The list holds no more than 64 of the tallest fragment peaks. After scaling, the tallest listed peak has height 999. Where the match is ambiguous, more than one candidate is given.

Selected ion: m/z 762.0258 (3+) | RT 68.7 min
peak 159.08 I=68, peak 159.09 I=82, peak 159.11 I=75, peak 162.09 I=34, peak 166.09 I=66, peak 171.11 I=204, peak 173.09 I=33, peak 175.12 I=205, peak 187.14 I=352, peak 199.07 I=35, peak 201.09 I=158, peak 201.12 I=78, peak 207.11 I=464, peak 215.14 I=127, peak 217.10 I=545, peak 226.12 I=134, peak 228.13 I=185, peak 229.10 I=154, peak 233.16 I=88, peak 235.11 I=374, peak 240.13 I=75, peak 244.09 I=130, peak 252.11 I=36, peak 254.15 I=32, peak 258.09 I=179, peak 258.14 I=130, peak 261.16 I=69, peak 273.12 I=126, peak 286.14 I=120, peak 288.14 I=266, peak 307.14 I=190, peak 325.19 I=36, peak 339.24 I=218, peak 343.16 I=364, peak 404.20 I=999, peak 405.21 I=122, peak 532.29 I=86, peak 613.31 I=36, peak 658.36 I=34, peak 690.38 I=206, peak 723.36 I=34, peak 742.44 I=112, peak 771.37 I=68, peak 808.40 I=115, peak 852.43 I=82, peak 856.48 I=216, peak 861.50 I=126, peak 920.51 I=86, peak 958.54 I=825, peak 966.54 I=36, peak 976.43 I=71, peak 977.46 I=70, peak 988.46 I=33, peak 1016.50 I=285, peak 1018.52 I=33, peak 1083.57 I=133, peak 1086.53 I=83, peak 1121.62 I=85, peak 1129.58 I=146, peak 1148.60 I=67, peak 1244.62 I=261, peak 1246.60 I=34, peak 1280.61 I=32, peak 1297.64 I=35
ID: FSAESFTGNVDLC(cam)GGPLKPC(cam)K
Confidence: 0.99
Monoisotopic mass: 2283.0664 Da
Bond coverage: 10 of 20
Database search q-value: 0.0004
Measured neutral mass: 2283.056 Da
Residues the ladder does not order: F1-S2, A3-F6, T7-V10, P16-L17, C20-K21
Fragment matches:
| m/z | ion |
|---|---|
| 307.14 | y2 |
| 404.20 | y3 |
| 532.29 | y4 |
| 742.44 | y6 |
| 856.48 | y8 |
| 1016.50 | y9 |
| 1129.58 | y10 |
| 1244.62 | y11 |
| 808.40 | y15^2 |
| 235.11 | b2 |
| 217.10 | b2-H2O |
| 288.14 | b3-H2O |
| 207.11 | a2 |
| 159.08 | internal SA |
| 173.09 | internal AE-CO |
| 201.09 | internal AE |
| 258.09 | internal PC(cam) |
| 273.12 | internal TGN |
| 325.19 | internal GGPL |
| 339.24 | internal PLK |

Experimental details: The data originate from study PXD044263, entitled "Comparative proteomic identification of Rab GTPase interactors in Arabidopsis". Sample: Arabidopsis thaliana. Recorded for this sample: strain: Col-0; material: roots; treatment: naphthyl acetic acid; dose: 5 µM; time: 3 days after treatment (17 days growth); medium: 0.3x Murashige and Skoog, 1% sucrose, liquid; extract: anti-GFP co-immunoprecipitation of crosslinked microsomes. Cleaved with trypsin. MS used: Q Exactive.